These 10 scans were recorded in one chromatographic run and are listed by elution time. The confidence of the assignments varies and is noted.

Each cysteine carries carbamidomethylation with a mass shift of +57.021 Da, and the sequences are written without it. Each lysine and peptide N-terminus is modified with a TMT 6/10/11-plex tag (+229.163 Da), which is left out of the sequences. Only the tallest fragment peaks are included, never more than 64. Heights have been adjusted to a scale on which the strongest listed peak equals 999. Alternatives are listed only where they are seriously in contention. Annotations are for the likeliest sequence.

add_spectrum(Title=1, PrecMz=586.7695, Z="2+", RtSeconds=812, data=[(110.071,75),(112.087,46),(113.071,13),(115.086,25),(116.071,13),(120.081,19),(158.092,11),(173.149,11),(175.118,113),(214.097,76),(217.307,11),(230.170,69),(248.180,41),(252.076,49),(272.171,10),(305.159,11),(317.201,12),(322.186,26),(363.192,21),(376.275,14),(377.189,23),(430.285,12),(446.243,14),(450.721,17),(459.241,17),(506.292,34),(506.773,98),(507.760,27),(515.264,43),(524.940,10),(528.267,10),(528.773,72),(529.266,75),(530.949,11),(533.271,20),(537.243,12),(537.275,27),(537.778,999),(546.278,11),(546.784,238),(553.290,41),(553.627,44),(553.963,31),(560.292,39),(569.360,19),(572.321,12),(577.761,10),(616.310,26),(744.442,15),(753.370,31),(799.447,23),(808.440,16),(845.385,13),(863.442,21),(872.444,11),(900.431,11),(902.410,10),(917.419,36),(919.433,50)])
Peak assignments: 175.118 (y1 +R), 322.186 (y2 +F), 459.241 (y3 +H), 560.292 (y4 +T), 317.201 (b1 +S), 446.243 (b2 +E), 158.092 (y1-NH3), 305.159 (y2-NH3), 515.264 (b3-H3PO4), 616.310 (b4-H3PO4), 753.370 (b5-H3PO4), 377.189 (b5-H3PO4++), 900.431 (b6-H3PO4), 450.721 (b6-H3PO4++), 537.778 (p-H3PO4++), 577.761 (p-H2O++), 110.071 (imm H), 112.087 (imm R-NH3), 120.081 (imm F), 230.170 (tag ion)
ID: SES[+79.9663]THFR - 90%
Chemical formula: C44[13C]4H75N13[15N]O18P
Theoretical neutral mass: 1171.5226 Da
Bonds covered: 6 of 6
Protein: phosphatidate phosphatase (lpin1a, X1WH54)
Position in protein: 349-355

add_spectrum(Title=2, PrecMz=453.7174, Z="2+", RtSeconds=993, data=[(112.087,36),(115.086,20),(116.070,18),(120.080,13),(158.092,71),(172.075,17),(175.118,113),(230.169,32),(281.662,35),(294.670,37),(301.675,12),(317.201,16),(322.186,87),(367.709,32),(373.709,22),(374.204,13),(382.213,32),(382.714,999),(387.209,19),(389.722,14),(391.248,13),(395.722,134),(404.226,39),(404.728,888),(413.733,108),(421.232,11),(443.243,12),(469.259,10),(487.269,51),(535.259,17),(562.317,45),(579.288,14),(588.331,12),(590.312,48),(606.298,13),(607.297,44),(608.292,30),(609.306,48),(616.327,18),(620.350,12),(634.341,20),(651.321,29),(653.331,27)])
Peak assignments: -
ID: not identified

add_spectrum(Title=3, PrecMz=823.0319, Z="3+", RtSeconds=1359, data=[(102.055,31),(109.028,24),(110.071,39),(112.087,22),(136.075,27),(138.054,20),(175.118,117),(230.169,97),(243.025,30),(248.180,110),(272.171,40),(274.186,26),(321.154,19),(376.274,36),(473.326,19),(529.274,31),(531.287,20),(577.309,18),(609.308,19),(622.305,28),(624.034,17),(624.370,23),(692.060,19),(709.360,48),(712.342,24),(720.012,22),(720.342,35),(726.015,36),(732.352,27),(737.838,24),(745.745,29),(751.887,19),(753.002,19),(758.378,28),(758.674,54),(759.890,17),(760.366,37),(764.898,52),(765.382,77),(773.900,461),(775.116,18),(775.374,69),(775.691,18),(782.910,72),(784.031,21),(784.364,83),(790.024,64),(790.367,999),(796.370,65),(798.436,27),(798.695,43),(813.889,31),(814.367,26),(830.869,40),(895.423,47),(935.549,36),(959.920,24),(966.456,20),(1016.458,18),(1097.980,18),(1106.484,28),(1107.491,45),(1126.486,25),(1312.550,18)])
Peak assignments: 175.118 (y1 +R), 709.360 (y7), 895.423 (y9 +GE), 966.456 (y10 +A), 1126.486 (y11 +C), 1312.550 (y13 +GE), 321.154 (y2-NH3), 577.309 (y5-H2O), 529.274 (b8-H3PO4++), 622.305 (b10-H3PO4++), 737.838 (b12-H3PO4++), 830.869 (b14-H3PO4++), 959.920 (b18-H3PO4++), 1016.458 (b19-H3PO4++), 1097.980 (b20-H3PO4++), 790.367 (p-H3PO4+++), 102.055 (imm E), 112.087 (imm R-NH3), 136.075 (imm Y), 230.169 (tag ion)
ID: S[+79.9663]VSRETGEGECAGEGGSGLYR - 35%; SVSRET[+79.9663]GEGECAGEGGSGLYR - 25%; SVS[+79.9663]RETGEGECAGEGGSGLYR - 25%
Protein: Pecanex-like protein (pcnx1, A0A8M3BET8)
Position in protein: 339-359

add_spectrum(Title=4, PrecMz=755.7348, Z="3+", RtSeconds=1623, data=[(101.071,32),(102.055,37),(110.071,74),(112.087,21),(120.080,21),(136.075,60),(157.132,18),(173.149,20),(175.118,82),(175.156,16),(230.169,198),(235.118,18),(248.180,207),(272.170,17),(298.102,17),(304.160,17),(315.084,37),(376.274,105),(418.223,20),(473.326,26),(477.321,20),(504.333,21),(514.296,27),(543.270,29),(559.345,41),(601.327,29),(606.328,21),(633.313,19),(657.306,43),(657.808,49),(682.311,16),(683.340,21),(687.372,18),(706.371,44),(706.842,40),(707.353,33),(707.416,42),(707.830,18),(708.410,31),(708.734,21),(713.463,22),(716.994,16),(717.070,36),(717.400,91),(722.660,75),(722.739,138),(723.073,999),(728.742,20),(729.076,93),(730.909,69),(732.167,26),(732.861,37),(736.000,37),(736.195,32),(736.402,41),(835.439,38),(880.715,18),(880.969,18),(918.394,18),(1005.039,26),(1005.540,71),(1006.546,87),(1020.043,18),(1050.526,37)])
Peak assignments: 376.274 (y1 +K), 477.321 (y2 +T), 707.416 (y4 +TE), 1050.526 (y7 +PMD), 713.463 (b3-H3PO4), 559.345 (b6-H3PO4++), 730.909 (b9-H3PO4++), 723.073 (p-H3PO4+++), 102.055 (imm E), 112.087 (imm R-NH3), 120.080 (imm F), 230.169 (tag ion)
ID: KGS[+79.9663]TFRPMDTETK - 60%; KGST[+79.9663]FRPMDTETK - 15%

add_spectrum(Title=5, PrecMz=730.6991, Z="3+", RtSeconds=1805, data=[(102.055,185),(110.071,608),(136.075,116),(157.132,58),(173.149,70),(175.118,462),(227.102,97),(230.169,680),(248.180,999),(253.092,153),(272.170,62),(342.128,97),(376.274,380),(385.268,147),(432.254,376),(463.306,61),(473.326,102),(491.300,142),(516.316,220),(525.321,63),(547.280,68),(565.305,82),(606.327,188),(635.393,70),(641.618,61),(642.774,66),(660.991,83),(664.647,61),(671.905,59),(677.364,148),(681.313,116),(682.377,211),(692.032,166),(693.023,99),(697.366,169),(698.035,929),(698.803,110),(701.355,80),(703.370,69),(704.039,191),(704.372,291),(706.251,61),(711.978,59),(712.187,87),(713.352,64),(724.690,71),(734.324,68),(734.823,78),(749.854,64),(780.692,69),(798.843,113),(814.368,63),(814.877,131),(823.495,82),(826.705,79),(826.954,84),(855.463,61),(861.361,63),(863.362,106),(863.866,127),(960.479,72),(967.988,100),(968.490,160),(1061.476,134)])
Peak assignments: 175.118 (y1 +R), 861.361 (y7), 1061.476 (y9 +SL), 565.305 (b5++), 385.268 (b3-H3PO4++), 516.316 (b5-H3PO4++), 698.035 (p-H3PO4+++), 724.690 (p-H2O+++), 110.071 (imm H), 230.169 (tag ion)
ID: IKS[+79.9663]FDSLNCSSTHR - 45%

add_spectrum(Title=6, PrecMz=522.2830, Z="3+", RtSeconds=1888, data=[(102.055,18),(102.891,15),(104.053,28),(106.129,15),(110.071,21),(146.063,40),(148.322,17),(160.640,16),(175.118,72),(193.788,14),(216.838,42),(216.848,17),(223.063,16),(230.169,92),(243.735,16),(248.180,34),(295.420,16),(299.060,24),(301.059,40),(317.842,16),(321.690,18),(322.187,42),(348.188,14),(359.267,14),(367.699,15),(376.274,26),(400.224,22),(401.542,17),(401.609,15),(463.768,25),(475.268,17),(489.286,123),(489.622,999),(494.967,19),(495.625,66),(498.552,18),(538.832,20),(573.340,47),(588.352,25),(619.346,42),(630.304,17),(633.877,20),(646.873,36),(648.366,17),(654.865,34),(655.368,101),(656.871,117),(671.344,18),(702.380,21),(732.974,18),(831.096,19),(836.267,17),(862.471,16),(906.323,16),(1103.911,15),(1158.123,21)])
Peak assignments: 175.118 (y1 +R), 322.187 (y2 +F), 475.268 (b3 +STG), 588.352 (b4 +L), 538.832 (b6++ +MK), 573.340 (b7-H3PO4++), 646.873 (b8-H3PO4++), 489.622 (p-H3PO4+++), 104.053 (imm M), 230.169 (tag ion)
ID: STGLMKS[+79.9663]FR - 50%

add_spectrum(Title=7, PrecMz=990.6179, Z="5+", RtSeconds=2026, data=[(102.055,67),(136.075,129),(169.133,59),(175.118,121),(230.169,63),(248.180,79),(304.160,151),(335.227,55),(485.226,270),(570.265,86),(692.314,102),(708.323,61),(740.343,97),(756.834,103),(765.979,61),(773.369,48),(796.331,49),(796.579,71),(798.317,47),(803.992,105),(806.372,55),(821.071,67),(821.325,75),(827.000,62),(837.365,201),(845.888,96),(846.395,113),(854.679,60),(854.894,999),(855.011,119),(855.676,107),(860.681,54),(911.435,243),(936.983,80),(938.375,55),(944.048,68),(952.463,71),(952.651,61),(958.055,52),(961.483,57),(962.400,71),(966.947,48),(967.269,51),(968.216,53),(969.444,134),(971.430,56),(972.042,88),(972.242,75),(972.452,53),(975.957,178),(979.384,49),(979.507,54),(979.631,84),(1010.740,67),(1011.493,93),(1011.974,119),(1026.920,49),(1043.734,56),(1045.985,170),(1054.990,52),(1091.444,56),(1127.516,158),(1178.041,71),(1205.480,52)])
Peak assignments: 175.118 (y1 +R), 304.160 (y2 +E), 969.444 (y7), 485.226 (y7++), 692.314 (y11++), 756.834 (y12++ +E), 806.372 (y13++ +V), 854.894 (y14++ +P), 570.265 (y14+++), 911.435 (y15++ +L), 975.957 (y16++ +E), 708.323 (b4), 837.365 (b5 +E), 962.400 (b14++), 1026.920 (b15++ +E), 1091.444 (b16++ +E), 765.979 (b17+++ +N), 1205.480 (b18++ +N), 803.992 (b18+++), 845.888 (y14-H2O++), 966.947 (y16-H2O++), 1045.985 (y18-H3PO4++), 1127.516 (y19-H3PO4++), 1178.041 (y20-H3PO4++), 773.369 (b5-CH4SO), 102.055 (imm E), 136.075 (imm Y), 230.169 (tag ion), 846.395 (y14-H2O++ isotope)
ID: AM[+15.9949]MEEPLENDHEDHEENNSTYS[+79.9663]AELPVEGIEDHRNEEER - 80%; AM[+15.9949]MEEPLENDHEDHEENNST[+79.9663]YSAELPVEGIEDHRNEEER - 5%; AM[+15.9949]MEEPLENDHEDHEENNS[+79.9663]TYSAELPVEGIEDHRNEEER - 5%
Protein: Ezrin a (ezra, Q503E6)
Position in protein: 488-526

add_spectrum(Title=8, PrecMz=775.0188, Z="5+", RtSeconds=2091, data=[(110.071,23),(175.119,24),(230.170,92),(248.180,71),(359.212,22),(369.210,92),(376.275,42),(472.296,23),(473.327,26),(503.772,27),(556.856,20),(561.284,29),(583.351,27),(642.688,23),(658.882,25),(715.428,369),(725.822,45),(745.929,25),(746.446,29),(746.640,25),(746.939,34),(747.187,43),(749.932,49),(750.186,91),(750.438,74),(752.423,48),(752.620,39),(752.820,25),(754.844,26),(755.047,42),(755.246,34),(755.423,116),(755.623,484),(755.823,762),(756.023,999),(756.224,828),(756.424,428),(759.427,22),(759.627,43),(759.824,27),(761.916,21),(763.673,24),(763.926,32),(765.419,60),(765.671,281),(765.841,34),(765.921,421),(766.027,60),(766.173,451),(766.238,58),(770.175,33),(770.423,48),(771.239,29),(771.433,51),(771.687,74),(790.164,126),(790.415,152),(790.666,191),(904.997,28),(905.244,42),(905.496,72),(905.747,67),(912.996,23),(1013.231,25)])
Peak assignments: -
ID: no peptide assigned

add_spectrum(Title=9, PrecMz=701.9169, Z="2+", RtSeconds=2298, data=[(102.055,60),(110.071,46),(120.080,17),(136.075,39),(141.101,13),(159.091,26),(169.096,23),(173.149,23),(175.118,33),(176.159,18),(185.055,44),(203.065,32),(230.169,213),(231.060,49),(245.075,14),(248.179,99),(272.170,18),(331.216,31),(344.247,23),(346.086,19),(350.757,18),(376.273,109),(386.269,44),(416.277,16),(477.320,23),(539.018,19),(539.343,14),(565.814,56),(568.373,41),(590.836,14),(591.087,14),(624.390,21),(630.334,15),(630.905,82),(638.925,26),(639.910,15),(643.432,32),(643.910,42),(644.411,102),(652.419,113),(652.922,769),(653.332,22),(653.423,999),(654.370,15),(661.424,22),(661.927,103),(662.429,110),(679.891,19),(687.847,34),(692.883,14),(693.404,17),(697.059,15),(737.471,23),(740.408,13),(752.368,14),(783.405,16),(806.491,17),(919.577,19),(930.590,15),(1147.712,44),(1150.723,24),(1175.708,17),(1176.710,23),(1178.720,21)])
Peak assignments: 376.273 (y1 +K), 477.320 (y2 +T), 624.390 (y3 +F), 737.471 (y4 +L), 386.269 (b1 +R), 806.491 (y5-H3PO4), 919.577 (y6-H3PO4), 568.373 (b3-H3PO4), 652.922 (p-H3PO4++), 120.080 (imm F), 230.169 (tag ion), 653.423 (p-H3PO4++ isotope)
ID: RLS[+79.9663]LFTK - 90%
Chemical formula: C56[13C]8H110N13[15N]2O17P
Theoretical neutral mass: 1401.8151 Da
Bonds covered: 5 of 6
Protein: Exocyst complex component 3 isoform X1 (si:dkey-45k15.1, A0AC58H443)
Position in protein: 15-21

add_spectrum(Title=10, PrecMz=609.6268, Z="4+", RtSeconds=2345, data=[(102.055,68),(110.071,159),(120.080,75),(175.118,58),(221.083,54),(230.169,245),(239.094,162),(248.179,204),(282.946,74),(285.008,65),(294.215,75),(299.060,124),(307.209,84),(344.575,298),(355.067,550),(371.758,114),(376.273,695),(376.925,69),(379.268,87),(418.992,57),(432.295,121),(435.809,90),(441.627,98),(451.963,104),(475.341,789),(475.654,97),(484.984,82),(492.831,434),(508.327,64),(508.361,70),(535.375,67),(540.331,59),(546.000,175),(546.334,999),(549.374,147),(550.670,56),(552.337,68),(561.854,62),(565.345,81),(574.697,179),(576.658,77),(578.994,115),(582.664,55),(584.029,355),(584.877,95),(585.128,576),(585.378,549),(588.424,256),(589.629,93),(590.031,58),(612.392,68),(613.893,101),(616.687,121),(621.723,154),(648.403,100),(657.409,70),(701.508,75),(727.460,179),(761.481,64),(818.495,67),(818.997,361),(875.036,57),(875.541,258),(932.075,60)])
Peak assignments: 376.273 (y1 +K), 475.341 (y2 +V), 588.424 (y3 +I), 701.508 (y4 +L), 508.361 (b3++ +AKK), 578.994 (b10+++), 616.687 (b11+++ +L), 761.481 (b9-H3PO4++), 818.997 (b10-H3PO4++), 875.541 (b11-H3PO4++), 932.075 (b12-H3PO4++), 585.128 (p-H3PO4++++), 230.169 (tag ion), 585.378 (p-H3PO4++++ isotope)
ID: AKKPGPS[+79.9663]VSDLIVK - 45%; AKKPGPSVS[+79.9663]DLIVK - 45%
Protein: Histone H1 (histh1l1, Q568D0)
Position in protein: 23-36

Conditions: Organism(s): Danio rerio. Recorded for this sample: material: liver; extract: IMAC phosphopeptide enrichment; tmt mix: wild type and elovl6 knockout livers. Peptides were generated by digestion with trypsin. Mass spectrometer Q Exactive Plus, fragmentation HCD.